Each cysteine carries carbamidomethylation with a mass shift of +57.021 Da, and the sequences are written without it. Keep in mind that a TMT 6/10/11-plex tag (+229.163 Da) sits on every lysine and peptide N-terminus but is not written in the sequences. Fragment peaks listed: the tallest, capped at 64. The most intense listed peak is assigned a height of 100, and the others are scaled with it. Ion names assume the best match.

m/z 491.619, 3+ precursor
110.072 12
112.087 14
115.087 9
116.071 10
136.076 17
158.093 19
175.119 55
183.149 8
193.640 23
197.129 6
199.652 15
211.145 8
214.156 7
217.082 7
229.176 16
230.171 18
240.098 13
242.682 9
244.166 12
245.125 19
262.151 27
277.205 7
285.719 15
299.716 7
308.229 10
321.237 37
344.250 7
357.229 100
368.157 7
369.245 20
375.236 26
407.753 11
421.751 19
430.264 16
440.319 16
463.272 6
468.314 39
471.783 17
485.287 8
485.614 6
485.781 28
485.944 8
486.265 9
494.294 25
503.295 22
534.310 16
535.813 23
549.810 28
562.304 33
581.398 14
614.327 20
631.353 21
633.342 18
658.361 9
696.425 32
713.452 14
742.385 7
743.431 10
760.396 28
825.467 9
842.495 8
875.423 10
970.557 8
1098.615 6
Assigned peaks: 175.119 [y1], 262.151 [y2], 375.236 [y3], 503.295 [y4], 631.353 [y5], 760.396 [y6], 875.423 [y7], 193.640 [b1++], 299.716 [b3++], 713.452 [b4], 357.229 [b4++], 842.495 [b5], 421.751 [b5++], 970.557 [b6], 485.781 [b6++], 1098.615 [b7], 549.810 [b7++], 158.093 [y1-NH3], 245.125 [y2-NH3], 485.287 [y4-H2O], 486.265 [y4-NH3], 614.327 [y5-NH3], 742.385 [y6-H2O], 468.314 [b2-NH3], 581.398 [b3-NH3], 696.425 [b4-NH3], 825.467 [b5-NH3], 485.614 [parent-H2O+++], 485.944 [parent-NH3+++], 112.087 [Imm-R-NH3], 230.171 [tag ion]
Potential peptides:
#1 RVIDEQQISR | 0.99
Chemical formula: C59[13C]4H110N19[15N]O20 | Matched intensity: 59% | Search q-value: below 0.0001 | Stretches of unproven order: V2-I3

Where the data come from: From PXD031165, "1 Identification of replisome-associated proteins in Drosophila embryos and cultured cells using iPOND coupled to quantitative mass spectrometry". The biological source of the sample is Drosophila melanogaster. The sample: extract: iPOND streptavidin pull-down of EdU-labelled nascent chromatin; multiplexed conditions: EdU pulse and thymidine chase replicates. The proteins underwent trypsin digestion. Fragmentation: HCD.